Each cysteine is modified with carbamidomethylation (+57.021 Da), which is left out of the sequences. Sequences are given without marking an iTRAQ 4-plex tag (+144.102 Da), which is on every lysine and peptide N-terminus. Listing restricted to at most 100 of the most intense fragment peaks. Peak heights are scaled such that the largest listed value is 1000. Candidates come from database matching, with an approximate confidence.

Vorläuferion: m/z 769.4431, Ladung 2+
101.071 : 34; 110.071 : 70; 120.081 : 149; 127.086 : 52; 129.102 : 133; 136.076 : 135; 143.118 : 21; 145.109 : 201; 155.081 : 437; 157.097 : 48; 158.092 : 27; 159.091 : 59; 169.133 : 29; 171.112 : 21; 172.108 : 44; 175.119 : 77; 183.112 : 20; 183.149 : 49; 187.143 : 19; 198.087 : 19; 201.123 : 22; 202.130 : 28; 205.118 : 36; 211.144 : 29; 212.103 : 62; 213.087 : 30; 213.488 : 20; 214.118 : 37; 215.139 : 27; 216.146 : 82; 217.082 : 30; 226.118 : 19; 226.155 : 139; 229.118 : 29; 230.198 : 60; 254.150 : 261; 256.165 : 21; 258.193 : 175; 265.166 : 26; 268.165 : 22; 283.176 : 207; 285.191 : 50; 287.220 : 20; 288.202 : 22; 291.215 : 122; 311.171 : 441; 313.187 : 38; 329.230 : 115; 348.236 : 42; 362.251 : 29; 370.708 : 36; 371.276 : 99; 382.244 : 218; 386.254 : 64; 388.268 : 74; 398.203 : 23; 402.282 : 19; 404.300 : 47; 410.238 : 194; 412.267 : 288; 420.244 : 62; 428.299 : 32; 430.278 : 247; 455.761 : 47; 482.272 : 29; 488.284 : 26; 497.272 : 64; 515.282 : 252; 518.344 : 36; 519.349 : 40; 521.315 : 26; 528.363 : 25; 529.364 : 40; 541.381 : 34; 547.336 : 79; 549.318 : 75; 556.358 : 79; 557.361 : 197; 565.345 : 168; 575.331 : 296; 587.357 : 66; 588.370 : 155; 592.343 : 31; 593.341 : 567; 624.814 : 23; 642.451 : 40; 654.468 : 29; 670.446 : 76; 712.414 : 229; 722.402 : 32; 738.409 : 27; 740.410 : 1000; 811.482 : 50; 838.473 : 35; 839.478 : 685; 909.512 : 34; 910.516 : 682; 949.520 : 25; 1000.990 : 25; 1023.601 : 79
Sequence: ALTYFVALPGVGVS
Reliability: 99%
Modifications: only the fixed ones
Monoisotopic mass: 1536.8674 Da
Precursor mass error: +2.8 ppm
Matched intensity: 68%
Bond coverage: 9 of 13
From protein: Cytochrome c oxidase subunit 6A1, mitochondrial (Cox6a1, P43024)
Precursor neutral mass: 1536.872 Da
Specificity: one end was not made by the enzyme
Stretches of unproven order: P9-G12, V13-S14
Labelled peaks: 205.118 (y2), 515.282 (y6), 216.146 (b1), 329.230 (b2), 430.278 (b3), 593.341 (b4), 740.410 (b5), 839.478 (b6), 910.516 (b7), 1023.601 (b8), 497.272 (y6-H2O), 412.267 (b3-H2O), 575.331 (b4-H2O), 722.402 (b5-H2O), 402.282 (a3), 565.345 (a4), 712.414 (a5), 811.482 (a6), 127.086 (int. PG-CO), 129.102 (int. GV-CO), 143.118 (int. VA-CO), 155.081 (int. PG), 157.097 (int. GV), 171.112 (int. VA), 183.149 (int. LP-CO), 187.143 (int. LT-CO), 211.144 (int. LP), 214.118 (int. GVG), 215.139 (int. LT), 254.150 (int. PGV), 256.165 (int. VGV), 268.165 (int. LPG), 311.171 (int. PGVG), 313.187 (int. GVGV), 410.238 (int. PGVGV), 120.081 (imm F), 136.076 (imm Y), 145.109 (whole tag)

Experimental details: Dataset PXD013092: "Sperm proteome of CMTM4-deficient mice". The analysed material came from Mus musculus. enzyme=trypsin. Instrument: Q Exactive.